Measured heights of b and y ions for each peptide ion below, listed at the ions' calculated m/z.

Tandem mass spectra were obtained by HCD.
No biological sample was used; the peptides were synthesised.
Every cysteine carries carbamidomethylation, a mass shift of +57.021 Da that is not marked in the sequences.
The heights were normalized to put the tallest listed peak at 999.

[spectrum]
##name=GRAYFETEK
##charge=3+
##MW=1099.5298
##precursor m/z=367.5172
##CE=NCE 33
147.1128   769 "y1" | 214.1299   470 "b2" | 276.1554   190 "y2" | 285.1670   569 "b3" | 377.2031   400 "y3" | 448.2303   999 "b4" | 506.2457   220 "y4" | 595.2987   250 "b5"
653.3141   50 "y5"

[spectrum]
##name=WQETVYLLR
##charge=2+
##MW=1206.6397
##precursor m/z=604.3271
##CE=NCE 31
175.1190   130 "y1" | 288.2030   70 "y2" | 315.1452   250 "b2" | 401.2871   100 "y3" | 444.1878   50 "b3" | 564.3504   290 "y4" | 663.4188   130 "y5" | 764.4665   380 "y6"
893.5091   999 "y7" | 1021.5677   230 "y8"

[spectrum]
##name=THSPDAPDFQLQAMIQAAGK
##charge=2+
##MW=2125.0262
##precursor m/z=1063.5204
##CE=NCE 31
147.1128   50 "y1" | 204.1343   170 "y2" | 239.1139   999 "b2" | 275.1714   180 "y3" | 326.1459   869 "b3" | 346.2085   240 "y4" | 474.2671   200 "y5" | 538.2256   120 "b5"
548.7383   10 "b10²⁺" | 587.3511   160 "y6" | 609.2627   260 "b6" | 704.8282   120 "b13²⁺" | 706.3155   20 "b7" | 718.3916   150 "y7" | 759.3927   70 "y14²⁺" | 789.4287   160 "y8"
794.9113   50 "y15²⁺" | 821.3424   100 "b8" | 826.8905   20 "b15²⁺" | 900.9511   130 "y17²⁺" | 917.4873   120 "y9" | 926.4384   40 "b17²⁺" | 944.4671   150 "y18²⁺" | 968.4108   40 "b9"
1012.9966   40 "y19²⁺" | 1030.5714   120 "y10" | 1096.4694   60 "b10" | 1158.6300   60 "y11" | 1209.5535   50 "b11" | 1305.6984   90 "y12" | 1337.6121   50 "b12" | 1408.6492   50 "b13"
1517.7781   200 "y14" | 1539.6897   40 "b14" | 1588.8152   60 "y15" | 1800.8949   70 "y17"

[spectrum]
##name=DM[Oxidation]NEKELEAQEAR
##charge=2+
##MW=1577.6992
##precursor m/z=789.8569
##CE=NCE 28
175.1190   170 "y1" | 246.1561   360 "y2" | 263.0696   210 "b2" | 375.1987   130 "y3" | 377.1125   180 "b3" | 503.2572   160 "y4" | 506.1552   260 "b4" | 537.2829   150 "y9²⁺"
574.2944   549 "y5" | 601.8042   70 "y10²⁺" | 634.2501   40 "b5" | 658.8257   420 "y11²⁺" | 703.3369   490 "y6" | 732.3434   969 "y12²⁺" | 763.2927   200 "b6" | 816.4210   709 "y7"
876.3768   110 "b7" | 945.4636   999 "y8" | 1005.4194   70 "b8" | 1073.5586   639 "y9" | 1076.4564   20 "b9" | 1202.6012   170 "y10" | 1316.6440   170 "y11" | 1333.5576   80 "b11"
1404.5947   10 "b12"

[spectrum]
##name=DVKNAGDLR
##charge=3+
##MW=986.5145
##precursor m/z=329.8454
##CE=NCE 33
175.1190   380 "y1" | 215.1026   30 "b2" | 266.1479   20 "y5²⁺" | 288.2030   999 "y2" | 343.1976   30 "b3" | 387.2169   20 "y7²⁺" | 403.2299   180 "y3" | 457.2405   110 "b4"
460.2514   130 "y4" | 528.2776   10 "b5" | 531.2885   80 "y5" | 645.3315   150 "y6"

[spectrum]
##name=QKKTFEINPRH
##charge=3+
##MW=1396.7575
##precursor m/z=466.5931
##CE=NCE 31
156.0768   190 "y1" | 205.1190   160 "y3²⁺" | 262.1404   110 "y4²⁺" | 312.1779   30 "y2" | 318.6824   70 "y5²⁺" | 381.7109   10 "b6²⁺" | 383.2037   20 "y6²⁺" | 409.2306   999 "y3"
438.2529   10 "b7²⁺" | 456.7379   30 "y7²⁺" | 507.2618   50 "y8²⁺" | 523.2736   709 "y4" | 571.3093   130 "y9²⁺" | 621.8513   40 "b10²⁺" | 635.3568   50 "y10²⁺" | 636.3576   290 "y5"
762.4145   30 "b6" | 765.4002   70 "y6" | 912.4686   20 "y7" | 1013.5163   20 "y8"

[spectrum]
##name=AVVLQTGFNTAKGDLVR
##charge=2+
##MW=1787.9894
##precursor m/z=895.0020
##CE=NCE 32
171.1128   589 "b2" | 175.1190   270 "y1" | 270.1812   999 "b3" | 274.1874   40 "y2" | 383.2653   200 "b4" | 387.2714   290 "y3" | 487.2749   20 "y9²⁺" | 502.2984   30 "y4"
511.3239   20 "b5" | 559.3198   240 "y5" | 560.8091   40 "y10²⁺" | 589.3198   140 "y11²⁺" | 612.3715   40 "b6" | 639.8437   240 "y12²⁺" | 687.4148   180 "y6" | 703.8730   180 "y13²⁺"
758.4519   140 "y7" | 760.4150   370 "y14²⁺" | 809.9492   250 "y15²⁺" | 816.4614   50 "b8" | 859.4996   210 "y8" | 973.5425   260 "y9" | 1120.6110   220 "y10" | 1177.6324   659 "y11"
1278.6801   819 "y12" | 1402.7325   40 "b14" | 1406.7386   430 "y13" | 1519.8228   250 "y14" | 1618.8911   40 "y15"

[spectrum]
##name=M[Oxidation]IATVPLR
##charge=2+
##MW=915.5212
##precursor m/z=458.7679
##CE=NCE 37
175.1190   440 "y1" | 261.1267   160 "b2" | 288.2030   30 "y2" | 332.1638   90 "b3" | 385.2558   480 "y3" | 484.3242   130 "y4" | 585.3719   380 "y5" | 656.4090   999 "y6"
769.4930   110 "y7"

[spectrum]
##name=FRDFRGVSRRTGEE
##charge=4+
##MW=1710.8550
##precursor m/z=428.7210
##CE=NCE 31
148.0604   40 "y1" | 304.1768   20 "b2" | 382.8707   30 "y10³⁺" | 419.2037   380 "b3" | 431.8935   999 "y11³⁺" | 470.2358   10 "y12³⁺" | 495.7518   40 "y9²⁺"